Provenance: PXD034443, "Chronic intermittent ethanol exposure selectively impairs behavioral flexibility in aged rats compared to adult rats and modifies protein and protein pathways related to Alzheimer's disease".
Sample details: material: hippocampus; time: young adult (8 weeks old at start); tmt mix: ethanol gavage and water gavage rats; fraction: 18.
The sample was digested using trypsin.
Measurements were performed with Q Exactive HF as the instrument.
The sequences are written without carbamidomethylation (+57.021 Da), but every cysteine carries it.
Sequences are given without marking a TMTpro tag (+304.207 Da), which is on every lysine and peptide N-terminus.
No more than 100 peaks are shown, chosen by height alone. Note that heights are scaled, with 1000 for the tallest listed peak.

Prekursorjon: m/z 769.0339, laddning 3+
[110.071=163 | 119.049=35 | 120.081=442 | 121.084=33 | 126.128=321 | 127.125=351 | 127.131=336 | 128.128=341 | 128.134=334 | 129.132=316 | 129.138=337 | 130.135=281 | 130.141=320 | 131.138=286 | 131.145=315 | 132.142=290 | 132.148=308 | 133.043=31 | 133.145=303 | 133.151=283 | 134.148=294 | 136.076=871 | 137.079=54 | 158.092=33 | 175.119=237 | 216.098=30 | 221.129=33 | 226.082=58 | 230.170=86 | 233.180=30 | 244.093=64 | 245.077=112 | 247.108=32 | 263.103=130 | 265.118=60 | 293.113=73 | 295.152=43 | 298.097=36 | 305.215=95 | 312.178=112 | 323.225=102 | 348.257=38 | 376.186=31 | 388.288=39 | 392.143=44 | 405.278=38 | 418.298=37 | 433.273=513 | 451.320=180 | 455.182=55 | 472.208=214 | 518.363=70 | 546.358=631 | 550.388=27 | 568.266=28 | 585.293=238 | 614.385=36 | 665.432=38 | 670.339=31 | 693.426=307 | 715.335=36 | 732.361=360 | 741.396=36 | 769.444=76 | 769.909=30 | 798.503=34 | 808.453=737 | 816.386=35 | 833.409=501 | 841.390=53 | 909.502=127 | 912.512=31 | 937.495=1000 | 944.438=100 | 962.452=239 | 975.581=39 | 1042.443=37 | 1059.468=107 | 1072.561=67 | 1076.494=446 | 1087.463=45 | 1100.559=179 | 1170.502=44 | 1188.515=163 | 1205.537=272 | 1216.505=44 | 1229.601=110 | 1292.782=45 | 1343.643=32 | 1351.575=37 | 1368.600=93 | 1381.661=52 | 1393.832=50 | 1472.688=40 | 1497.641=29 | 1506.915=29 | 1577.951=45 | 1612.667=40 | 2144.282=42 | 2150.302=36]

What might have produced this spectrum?
QIFDEYENETFLCHR, probability 99%

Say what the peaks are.
937.495 (b5), 136.076 (immonium Y), 808.453 (b4), 546.358 (b2), 433.273 (b1), 833.409 (y6), 1076.494 (y8), 120.081 (immonium F), 732.361 (y5), 127.125 (reporter ion), 128.128 (reporter ion), 129.138 (reporter ion), 127.131 (reporter ion), 128.134 (reporter ion), 126.128 (reporter ion), 130.141 (reporter ion), 129.132 (reporter ion), 131.145 (reporter ion), 132.148 (reporter ion), 693.426 (b3), 133.145 (reporter ion), 134.148 (reporter ion), 132.142 (reporter ion), 131.138 (reporter ion), 133.151 (reporter ion), 130.135 (reporter ion), 1205.537 (y9), 962.452 (y7), 585.293 (y4), 175.119 (y1), 472.208 (y3), 1100.559 (b6), 110.071 (immonium H), 1188.515 (y9-NH3), 263.103 (int. FD), 909.502 (a5), 312.178 (y2), 245.077 (int. DE), 1229.601 (b7), 1059.468 (y8-NH3), 944.438 (y7-H2O), 305.215 (cleaved tag), 1368.600 (y10), 293.113 (int. EY), 518.363 (a2), 1072.561 (a6), 244.093 (int. EN), 265.118 (int. EY-CO), 226.082 (int. EN-H2O), 455.182 (y3-NH3), 137.079 (immonium Y+i), 392.143 (int. FDE), 295.152 (y2-NH3), 1612.667 (y12), 1472.688 (b9), 665.432 (a3), 405.278 (a1), 1351.575 (y10-NH3), 715.335 (y5-NH3), 298.097 (int. CH), 816.386 (y6-NH3), 121.084 (immonium F+i), 158.092 (y1-NH3), 1343.643 (b8), 376.186 (int. IFD), 133.043 (immonium C(cam)), 216.098 (int. EN-CO), 1497.641 (y11), 568.266 (y4-NH3)

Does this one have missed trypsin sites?
No site was missed.